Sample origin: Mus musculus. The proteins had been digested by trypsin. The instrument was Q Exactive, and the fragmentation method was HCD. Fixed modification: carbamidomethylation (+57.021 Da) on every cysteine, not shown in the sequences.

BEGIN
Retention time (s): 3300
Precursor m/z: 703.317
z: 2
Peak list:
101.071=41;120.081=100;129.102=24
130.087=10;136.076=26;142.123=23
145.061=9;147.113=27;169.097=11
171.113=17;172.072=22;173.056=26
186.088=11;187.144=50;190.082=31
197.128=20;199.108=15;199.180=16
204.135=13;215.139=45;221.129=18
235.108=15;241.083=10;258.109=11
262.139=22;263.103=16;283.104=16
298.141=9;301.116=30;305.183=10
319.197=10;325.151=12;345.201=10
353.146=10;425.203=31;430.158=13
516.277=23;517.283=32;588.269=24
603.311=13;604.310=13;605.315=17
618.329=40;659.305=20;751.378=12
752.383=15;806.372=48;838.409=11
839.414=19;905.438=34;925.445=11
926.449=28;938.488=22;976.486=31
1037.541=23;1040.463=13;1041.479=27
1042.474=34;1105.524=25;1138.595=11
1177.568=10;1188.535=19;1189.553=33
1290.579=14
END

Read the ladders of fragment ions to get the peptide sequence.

Precursor m/z 703.317 at 2+ works out to 1404.619 Da neutral mass.

y series | from C-terminus | start H2O + H+ (19.018):
y1 147.113: +128.095 = K
y2 262.139: +115.026 = D
y3 425.203: +163.064 = Y
y4 588.269: +163.066 = Y
y5 659.305: +71.036 = A
y6 806.372: +147.067 = F
y7 905.438: +99.066 = V
y8 976.486: +71.048 = A
y9 1105.524: +129.038 = E
From the last y ion up to MH+: 300.10 = maybe H + Y, or N + W; order not shown

Reading from the N-terminal end, the b series starts at a proton (1.007):
b2 173.056: +172.049 = maybe D + G; order not shown
b3 301.116: +128.060 = Q
b4 430.158: +129.042 = E

The steps fix [172.049]QEAVFAYYDK, where a mass stands for residues that they leave open.

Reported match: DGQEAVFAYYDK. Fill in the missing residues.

The gap of 172.049 is DG, calculated 172.048.
Total: 1404.620 Da calculated, 1404.619 Da from the precursor.

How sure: 99%
Explained peaks: 101.071 Q immonium; 120.081 F immonium; 129.102 y1-H2O; 130.087 y1-NH3; 136.076 Y immonium; 145.061 a2; 147.113 y1; 173.056 b2; 262.139 y2; 283.104 b3-H2O; 301.116 b3; 425.203 y3; 430.158 b4; 588.269 y4; 659.305 y5; 806.372 y6; 905.438 y7; 976.486 y8; 1105.524 y9